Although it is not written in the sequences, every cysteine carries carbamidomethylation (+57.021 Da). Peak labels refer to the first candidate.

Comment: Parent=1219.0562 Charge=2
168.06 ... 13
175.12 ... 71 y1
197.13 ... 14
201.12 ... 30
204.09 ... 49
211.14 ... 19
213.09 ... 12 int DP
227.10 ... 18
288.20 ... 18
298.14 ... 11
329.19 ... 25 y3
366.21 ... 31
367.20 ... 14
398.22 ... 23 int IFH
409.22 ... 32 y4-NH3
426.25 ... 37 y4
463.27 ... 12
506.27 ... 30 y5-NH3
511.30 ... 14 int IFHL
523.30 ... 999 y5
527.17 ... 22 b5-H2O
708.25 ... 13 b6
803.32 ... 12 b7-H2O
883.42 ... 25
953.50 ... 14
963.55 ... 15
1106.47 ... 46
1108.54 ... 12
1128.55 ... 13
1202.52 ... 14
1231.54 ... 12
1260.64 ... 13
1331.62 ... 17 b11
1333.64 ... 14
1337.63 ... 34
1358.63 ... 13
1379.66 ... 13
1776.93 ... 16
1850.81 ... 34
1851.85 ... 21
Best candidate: EGNEDYIFHLLTGYM[Oxidation]DPPPGR (confidence 90%)
Formula: C109H157N27O35S; Matched intensity: 71%

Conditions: The sample originates from Schistosoma mansoni. The sample: material: male head; time: adult, 45 days after mouse infection; sex: male. Proteins were subjected to digestion with trypsin.